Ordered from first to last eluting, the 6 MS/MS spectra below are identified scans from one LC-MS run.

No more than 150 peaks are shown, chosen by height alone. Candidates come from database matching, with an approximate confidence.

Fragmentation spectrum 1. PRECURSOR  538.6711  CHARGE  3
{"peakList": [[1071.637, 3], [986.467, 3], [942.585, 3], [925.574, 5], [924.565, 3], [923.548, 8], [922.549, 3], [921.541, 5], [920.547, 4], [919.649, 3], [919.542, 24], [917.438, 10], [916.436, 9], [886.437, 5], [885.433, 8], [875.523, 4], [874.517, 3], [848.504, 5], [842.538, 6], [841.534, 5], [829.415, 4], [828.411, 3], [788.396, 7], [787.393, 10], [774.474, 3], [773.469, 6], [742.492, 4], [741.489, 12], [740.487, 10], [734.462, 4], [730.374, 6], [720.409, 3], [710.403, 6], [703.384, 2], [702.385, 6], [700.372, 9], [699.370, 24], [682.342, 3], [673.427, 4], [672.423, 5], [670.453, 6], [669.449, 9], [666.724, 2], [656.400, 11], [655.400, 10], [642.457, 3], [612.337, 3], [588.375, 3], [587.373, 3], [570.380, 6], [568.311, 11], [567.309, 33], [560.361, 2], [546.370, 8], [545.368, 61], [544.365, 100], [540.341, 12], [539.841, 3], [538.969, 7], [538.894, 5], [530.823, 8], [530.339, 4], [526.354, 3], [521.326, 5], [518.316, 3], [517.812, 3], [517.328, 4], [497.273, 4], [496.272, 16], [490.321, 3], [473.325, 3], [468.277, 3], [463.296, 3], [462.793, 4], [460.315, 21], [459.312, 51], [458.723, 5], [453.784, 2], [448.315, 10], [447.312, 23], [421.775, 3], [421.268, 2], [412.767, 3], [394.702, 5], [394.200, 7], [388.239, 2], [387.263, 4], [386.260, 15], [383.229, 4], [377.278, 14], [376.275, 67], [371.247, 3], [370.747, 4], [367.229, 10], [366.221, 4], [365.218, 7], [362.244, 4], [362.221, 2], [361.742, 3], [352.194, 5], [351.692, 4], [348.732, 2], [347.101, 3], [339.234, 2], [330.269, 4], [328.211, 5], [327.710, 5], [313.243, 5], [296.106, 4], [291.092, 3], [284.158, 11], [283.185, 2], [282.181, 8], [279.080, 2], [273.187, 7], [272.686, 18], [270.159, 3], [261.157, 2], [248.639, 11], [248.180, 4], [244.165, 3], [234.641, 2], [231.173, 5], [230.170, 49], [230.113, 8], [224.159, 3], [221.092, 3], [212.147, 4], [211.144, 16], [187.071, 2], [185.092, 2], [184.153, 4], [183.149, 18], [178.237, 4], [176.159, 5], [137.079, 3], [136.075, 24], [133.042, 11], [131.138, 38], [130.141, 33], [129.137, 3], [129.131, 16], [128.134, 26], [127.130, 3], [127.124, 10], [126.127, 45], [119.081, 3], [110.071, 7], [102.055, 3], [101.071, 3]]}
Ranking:
#1 TK[TMT6plex]PLATTQPAK[TMT6plex] (prob. 0.99)
Chemical formula: C67[13C]8H130N16[15N]2O20; Theoretical neutral mass: 1612.9918 Da; Precursor error: -0.2 ppm; Bond coverage: 8 of 10
Explained peaks: 101.071 imm. Q, 126.127 tag reporter, 127.124 tag reporter, 127.130 tag reporter, 128.134 tag reporter, 129.131 tag reporter, 129.137 tag reporter, 130.141 tag reporter, 131.138 tag reporter, 224.159 y2^2, 230.170 whole tag, 231.173 whole tag isotope, 272.686 y3^2, 273.187 y3^2 isotope, 282.181 int. PLA, 283.185 int. PLA isotope, 361.742 b5-H2O^2, 370.747 b5^2, 371.247 b5^2 isotope, 376.275 y1, 377.278 y1 isotope, 383.229 int. PLAT, 421.268 b6^2, 447.312 y2, 448.315 y2 isotope, 459.312 b2, 460.315 b2 isotope, 462.793 b7-H2O^2, 463.296 b7-H2O^2 isotope, 526.354 y3-H2O, 544.365 y3, 545.368 y3 isotope, 546.370 y3 2nd isotope, 612.337 int. PLATTQ, 655.400 y4-NH3, 669.449 b4, 670.453 b4 isotope, 672.423 y4, 673.427 y4 isotope, 740.487 b5, 773.469 y5, 774.474 y5 isotope, 841.534 b6, 842.538 b6 isotope, 874.517 y6, 924.565 b7-H2O, 942.585 b7

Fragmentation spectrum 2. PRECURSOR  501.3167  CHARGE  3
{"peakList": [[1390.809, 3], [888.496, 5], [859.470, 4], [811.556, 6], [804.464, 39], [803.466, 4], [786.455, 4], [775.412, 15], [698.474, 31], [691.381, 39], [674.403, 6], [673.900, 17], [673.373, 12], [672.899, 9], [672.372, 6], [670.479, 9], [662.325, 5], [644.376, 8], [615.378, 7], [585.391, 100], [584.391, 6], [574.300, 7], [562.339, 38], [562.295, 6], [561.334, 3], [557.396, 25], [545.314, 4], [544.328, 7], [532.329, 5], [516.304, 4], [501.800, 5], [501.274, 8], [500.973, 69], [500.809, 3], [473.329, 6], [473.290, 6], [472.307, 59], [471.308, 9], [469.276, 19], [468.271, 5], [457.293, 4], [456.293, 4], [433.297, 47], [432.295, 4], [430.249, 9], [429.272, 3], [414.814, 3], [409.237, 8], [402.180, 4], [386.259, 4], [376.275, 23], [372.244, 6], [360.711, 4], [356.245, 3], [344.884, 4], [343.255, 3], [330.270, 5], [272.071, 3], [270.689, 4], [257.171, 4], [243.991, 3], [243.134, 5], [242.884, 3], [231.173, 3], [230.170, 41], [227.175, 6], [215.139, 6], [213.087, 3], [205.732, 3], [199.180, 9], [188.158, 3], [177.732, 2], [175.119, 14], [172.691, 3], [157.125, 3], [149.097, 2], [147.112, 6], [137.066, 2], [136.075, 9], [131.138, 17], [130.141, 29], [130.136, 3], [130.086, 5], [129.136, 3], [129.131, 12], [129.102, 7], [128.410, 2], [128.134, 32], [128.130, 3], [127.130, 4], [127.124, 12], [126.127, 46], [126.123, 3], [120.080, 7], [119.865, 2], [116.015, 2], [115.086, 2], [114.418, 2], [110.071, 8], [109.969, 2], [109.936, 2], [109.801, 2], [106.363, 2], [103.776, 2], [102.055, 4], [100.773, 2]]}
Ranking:
#1 K[TMT6plex]NIILEEGK[TMT6plex] (prob. 0.95)
Chemical formula: C62[13C]8H122N14[15N]2O19; Theoretical neutral mass: 1500.9281 Da; Precursor error: +0.1 ppm; Bond coverage: 7 of 8
Explained peaks: 102.055 imm. E, 126.123 tag reporter, 126.127 tag reporter, 127.124 tag reporter, 127.130 tag reporter, 128.130 tag reporter, 128.134 tag reporter, 129.131 tag reporter, 129.136 tag reporter, 130.136 tag reporter, 130.141 tag reporter, 131.138 tag reporter, 199.180 int. II-CO, 215.139 int. LE-CO, 227.175 int. II, 230.170 whole tag, 231.173 whole tag isotope, 243.134 int. LE, 330.270 a1, 376.275 y1, 433.297 y2, 472.307 b2, 544.328 y3-H2O, 545.314 y3-NH3, 557.396 a3, 562.339 y3, 585.391 b3, 670.479 a4, 673.373 y4-H2O, 691.381 y4, 698.474 b4, 786.455 y5-H2O, 804.464 y5, 811.556 b5

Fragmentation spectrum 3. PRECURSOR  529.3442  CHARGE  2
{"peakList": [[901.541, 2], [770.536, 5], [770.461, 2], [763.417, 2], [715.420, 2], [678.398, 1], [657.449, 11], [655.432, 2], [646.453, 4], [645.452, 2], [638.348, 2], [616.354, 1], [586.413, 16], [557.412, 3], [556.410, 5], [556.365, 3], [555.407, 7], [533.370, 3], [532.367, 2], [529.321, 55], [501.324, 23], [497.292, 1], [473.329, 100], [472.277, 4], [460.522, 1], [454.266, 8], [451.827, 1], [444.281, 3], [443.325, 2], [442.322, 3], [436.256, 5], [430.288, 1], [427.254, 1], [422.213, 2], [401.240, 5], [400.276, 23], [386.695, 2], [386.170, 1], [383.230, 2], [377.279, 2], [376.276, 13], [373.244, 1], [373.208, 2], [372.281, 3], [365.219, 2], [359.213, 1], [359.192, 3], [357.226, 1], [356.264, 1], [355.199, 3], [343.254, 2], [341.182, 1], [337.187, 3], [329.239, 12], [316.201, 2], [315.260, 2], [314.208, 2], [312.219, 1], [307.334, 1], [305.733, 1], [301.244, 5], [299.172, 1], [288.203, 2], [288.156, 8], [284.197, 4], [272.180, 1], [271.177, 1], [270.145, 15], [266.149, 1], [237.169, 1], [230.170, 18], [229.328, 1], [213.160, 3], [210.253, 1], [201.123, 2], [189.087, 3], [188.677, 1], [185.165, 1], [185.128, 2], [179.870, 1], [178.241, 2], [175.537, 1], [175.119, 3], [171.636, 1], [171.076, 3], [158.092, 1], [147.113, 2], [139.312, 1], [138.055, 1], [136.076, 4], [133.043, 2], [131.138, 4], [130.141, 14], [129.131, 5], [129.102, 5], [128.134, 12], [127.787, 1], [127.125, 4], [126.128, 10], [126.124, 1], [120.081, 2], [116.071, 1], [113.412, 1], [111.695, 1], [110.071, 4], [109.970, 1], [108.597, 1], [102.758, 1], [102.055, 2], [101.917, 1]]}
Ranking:
#1 STVLAIPK[TMT6plex] (prob. 0.99)
Chemical formula: C46[13C]4H89N10[15N]O13; Theoretical neutral mass: 1056.6746 Da; Precursor error: -0.7 ppm; Bond coverage: 6 of 7
Explained peaks: 126.124 tag reporter, 126.128 tag reporter, 127.125 tag reporter, 128.134 tag reporter, 129.131 tag reporter, 130.141 tag reporter, 131.138 tag reporter, 171.076 b2-H2O, 185.128 int. LA, 185.165 int. VL-CO, 189.087 b2, 201.123 int. TV, 213.160 int. VL, 230.170 whole tag, 270.145 b3-H2O, 284.197 int. VLA, 288.156 b3, 314.208 int. TVL, 373.244 a4, 376.276 y1, 377.279 y1 isotope, 383.230 b4-H2O, 401.240 b4, 444.281 a5, 454.266 b5-H2O, 472.277 b5, 473.329 y2, 586.413 y3, 657.449 y4, 770.536 y5

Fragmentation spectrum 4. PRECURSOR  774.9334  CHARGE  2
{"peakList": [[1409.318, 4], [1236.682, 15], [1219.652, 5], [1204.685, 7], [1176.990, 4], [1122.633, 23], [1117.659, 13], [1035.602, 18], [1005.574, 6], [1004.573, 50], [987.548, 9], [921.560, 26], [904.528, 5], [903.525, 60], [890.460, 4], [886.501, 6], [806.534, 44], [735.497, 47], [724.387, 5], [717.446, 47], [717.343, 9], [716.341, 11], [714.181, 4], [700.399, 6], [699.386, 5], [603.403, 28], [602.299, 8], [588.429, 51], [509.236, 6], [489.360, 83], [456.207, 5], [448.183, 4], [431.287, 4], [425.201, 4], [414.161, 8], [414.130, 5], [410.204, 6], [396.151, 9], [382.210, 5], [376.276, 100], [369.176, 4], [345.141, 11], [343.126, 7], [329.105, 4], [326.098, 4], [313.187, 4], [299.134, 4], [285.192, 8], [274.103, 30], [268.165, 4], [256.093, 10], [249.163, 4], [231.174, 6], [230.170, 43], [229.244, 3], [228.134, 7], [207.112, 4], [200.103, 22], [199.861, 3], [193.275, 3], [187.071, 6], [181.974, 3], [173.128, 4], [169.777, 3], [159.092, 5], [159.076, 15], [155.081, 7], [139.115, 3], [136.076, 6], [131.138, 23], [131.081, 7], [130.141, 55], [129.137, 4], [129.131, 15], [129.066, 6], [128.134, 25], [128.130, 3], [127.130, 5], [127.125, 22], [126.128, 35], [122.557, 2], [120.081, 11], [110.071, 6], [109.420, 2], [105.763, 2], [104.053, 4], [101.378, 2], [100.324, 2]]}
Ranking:
#1 AGALNSNDAFVLK[TMT6plex] (prob. 0.99)
Chemical formula: C66[13C]4H114N17[15N]O21; Theoretical neutral mass: 1547.8510 Da; Precursor error: +0.8 ppm; Bond coverage: 10 of 12
Explained peaks: 120.081 imm. F, 126.128 tag reporter, 127.125 tag reporter, 127.130 tag reporter, 128.130 tag reporter, 128.134 tag reporter, 129.066 int. GA, 129.131 tag reporter, 129.137 tag reporter, 130.141 tag reporter, 131.138 tag reporter, 159.076 int. DA-CO, 187.071 int. DA, 200.103 b3, 228.134 int. LN, 230.170 whole tag, 231.174 whole tag isotope, 285.192 a4, 313.187 b4, 376.276 y1, 410.204 b5-NH3, 448.183 int. NDAF, 489.360 y2, 588.429 y3, 735.497 y4, 806.534 y5, 921.560 y6, 1035.602 y7, 1122.633 y8, 1219.652 y9-NH3, 1236.682 y9

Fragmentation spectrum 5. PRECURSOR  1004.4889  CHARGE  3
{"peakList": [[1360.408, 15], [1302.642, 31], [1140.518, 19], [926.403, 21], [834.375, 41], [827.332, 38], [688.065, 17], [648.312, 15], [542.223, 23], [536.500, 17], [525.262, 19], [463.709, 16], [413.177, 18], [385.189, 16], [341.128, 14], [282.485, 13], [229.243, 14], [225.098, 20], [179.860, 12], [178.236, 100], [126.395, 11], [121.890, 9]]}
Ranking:
#1 SHSTEPGMVLTLGQGDVGQLGLGENVMER (prob. 0.90)
Chemical formula: C125H207N37O45S2; Theoretical neutral mass: 3010.4488 Da; Precursor error: -1.3 ppm; Bond coverage: 8 of 28
Explained peaks: 225.098 b2, 385.189 int. PGMV, 413.177 b4, 463.709 b9^2, 542.223 b5, 648.312 y5, 827.332 b8, 834.375 y7, 926.403 b9, 1302.642 y12

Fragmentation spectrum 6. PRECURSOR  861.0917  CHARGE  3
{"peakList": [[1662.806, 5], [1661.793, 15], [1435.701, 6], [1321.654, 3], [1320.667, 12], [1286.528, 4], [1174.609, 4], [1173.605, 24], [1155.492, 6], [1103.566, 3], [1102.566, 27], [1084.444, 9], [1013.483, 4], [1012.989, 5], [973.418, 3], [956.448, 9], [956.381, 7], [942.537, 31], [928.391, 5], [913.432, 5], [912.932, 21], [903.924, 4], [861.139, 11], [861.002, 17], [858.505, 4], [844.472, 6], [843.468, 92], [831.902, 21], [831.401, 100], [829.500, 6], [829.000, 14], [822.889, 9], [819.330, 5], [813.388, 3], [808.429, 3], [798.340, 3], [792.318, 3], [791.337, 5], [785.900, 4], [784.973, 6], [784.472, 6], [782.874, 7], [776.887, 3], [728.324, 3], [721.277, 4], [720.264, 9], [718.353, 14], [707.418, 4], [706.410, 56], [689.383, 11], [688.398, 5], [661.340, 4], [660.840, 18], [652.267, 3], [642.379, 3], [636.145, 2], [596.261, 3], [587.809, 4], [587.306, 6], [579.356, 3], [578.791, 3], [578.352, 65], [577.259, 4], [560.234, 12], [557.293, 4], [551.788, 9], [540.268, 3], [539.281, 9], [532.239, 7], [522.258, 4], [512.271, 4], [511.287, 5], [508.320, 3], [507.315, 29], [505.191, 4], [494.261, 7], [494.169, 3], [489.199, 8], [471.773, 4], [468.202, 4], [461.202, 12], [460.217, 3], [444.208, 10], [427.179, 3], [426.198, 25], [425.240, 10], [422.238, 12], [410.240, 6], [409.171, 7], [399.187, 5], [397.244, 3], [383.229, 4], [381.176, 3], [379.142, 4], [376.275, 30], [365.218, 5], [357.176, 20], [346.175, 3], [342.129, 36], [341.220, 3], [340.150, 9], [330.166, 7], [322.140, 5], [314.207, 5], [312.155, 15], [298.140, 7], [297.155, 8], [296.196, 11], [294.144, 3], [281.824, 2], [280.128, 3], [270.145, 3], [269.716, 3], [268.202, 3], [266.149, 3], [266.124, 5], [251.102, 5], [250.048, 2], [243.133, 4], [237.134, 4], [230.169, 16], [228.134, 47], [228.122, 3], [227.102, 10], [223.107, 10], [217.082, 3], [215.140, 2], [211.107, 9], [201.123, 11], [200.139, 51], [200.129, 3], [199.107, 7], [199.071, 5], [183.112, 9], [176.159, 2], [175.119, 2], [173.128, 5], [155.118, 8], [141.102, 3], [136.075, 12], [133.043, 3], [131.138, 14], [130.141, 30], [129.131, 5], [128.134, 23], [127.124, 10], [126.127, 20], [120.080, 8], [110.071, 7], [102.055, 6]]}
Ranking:
#1 NLESLLSYPEDFAC[Carbamidomethyl]VHQAMK[TMT6plex] (prob. 0.99)
Chemical formula: C111[13C]4H178N27[15N]O35S2; Theoretical neutral mass: 2580.2555 Da; Precursor error: -0.9 ppm; Bond coverage: 18 of 19
Explained peaks: 102.055 imm. E, 110.071 imm. H, 120.080 imm. F, 126.127 tag reporter, 127.124 tag reporter, 128.134 tag reporter, 129.131 tag reporter, 130.141 tag reporter, 131.138 tag reporter, 133.043 imm. C(cam), 136.075 imm. Y, 173.128 int. SL-CO, 183.112 int. SL-H2O, 199.071 int. ES-H2O, 199.107 int. PE-CO, 200.139 a2, 201.123 int. SL, 211.107 b2-NH3, 215.140 int. LE-CO, 217.082 int. ES, 223.107 int. SY-CO, 227.102 int. PE, 228.134 b2, 230.169 whole tag, 237.134 int. VH, 243.133 int. LE, 251.102 int. SY, 266.124 int. HQ, 296.196 int. SLL-H2O, 312.155 int. LES-H2O, 314.207 int. SLL, 330.166 int. LES, 340.150 b3-NH3, 342.129 int. PED, 357.176 b3, 376.275 y1, 379.142 int. FAC[Carbamidomethyl], 422.238 y5^2, 426.198 b4-H2O, 427.179 b4-NH3, 444.208 b4, 468.202 int. AC[Carbamidomethyl]VH, 471.773 y6^2, 489.199 int. PEDF, 494.169 int. DFAC[Carbamidomethyl], 505.191 int. YPED, 507.315 y2, 508.320 y2 isotope, 539.281 b5-H2O, 540.268 b5-NH3, 551.788 y7^2, 557.293 b5, 560.234 int. PEDFA, 578.352 y3, 578.791 y8-NH3^2, 579.356 y3 isotope, 587.306 y8^2, 587.809 y8^2 isotope, 660.840 y9^2, 661.340 y9^2 isotope, 688.398 y4-H2O, 689.383 y4-NH3, 706.410 y4, 707.418 y4 isotope, 718.353 y10^2, 720.264 int. PEDFAC[Carbamidomethyl], 782.874 y11^2, 822.889 y12-NH3^2, 831.401 y12^2, 831.902 y12^2 isotope, 843.468 y5, 844.472 y5 isotope, 903.924 y13-H2O^2, 912.932 y13^2, 913.432 y13^2 isotope, 942.537 y6, 956.448 y14^2, 1012.989 y15^2, 1013.483 y15^2 isotope, 1102.566 y7, 1103.566 y7 isotope, 1173.605 y8, 1174.609 y8 isotope, 1320.667 y9, 1435.701 y10, 1661.793 y12, 1662.806 y12 isotope

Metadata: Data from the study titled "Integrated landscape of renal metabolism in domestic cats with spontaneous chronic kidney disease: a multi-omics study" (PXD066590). Sampled organism(s): Felis catus. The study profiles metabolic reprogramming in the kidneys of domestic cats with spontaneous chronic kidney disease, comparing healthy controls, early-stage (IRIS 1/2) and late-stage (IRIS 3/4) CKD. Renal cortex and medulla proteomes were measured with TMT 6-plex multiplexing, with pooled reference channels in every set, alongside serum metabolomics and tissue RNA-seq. Sample conditions: material: kidney medulla. The digestion used trypsin. MS used: Orbitrap Fusion Lumos.